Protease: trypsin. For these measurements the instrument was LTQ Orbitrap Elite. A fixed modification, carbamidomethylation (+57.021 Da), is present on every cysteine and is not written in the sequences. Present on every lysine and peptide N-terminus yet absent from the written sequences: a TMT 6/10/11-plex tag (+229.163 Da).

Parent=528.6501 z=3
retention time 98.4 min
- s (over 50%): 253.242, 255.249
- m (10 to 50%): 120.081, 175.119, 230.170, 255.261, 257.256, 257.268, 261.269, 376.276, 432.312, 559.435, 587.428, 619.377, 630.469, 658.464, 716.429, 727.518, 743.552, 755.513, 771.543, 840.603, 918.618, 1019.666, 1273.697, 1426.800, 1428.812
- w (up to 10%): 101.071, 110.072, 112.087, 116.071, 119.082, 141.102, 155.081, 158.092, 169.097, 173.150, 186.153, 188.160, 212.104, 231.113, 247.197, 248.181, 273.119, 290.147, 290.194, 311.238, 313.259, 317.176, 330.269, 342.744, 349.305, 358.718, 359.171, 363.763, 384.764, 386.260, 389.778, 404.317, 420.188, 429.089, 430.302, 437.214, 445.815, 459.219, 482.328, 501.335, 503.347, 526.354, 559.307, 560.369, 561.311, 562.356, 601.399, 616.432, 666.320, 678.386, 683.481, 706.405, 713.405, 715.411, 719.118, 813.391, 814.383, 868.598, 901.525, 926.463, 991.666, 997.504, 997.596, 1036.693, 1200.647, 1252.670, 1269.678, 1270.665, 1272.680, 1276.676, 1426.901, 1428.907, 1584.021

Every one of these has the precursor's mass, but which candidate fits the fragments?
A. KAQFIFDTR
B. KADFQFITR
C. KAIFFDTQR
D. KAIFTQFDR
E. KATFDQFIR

Candidate D: KAIFTQFDR. Per candidate, the matched b and y ions number 5 for A, 5 for B, 9 for C, 12 for D and 5 for E.

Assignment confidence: 0.99
Annotation: Imm-Q = 101.07 | Imm-R-NH3 = 112.09 | Imm-F = 120.08 | y1-NH3 = 158.09 | y1 = 175.12 | whole tag = 230.17 | y2-NH3 = 273.12 | y2 = 290.15 | y3-NH3 = 420.19 | y3 = 437.21 | b5-H2O 2+ = 501.34 | a1 = 559.44 | b1 = 587.43 | a2 = 630.47 | b2 = 658.46 | y5 = 666.32 | a3 = 743.55 | b3 = 771.54 | y6 = 813.39 | b4 = 918.62 | y7 = 926.46 | a5 = 991.67 | y8 = 997.50 | b5 = 1019.67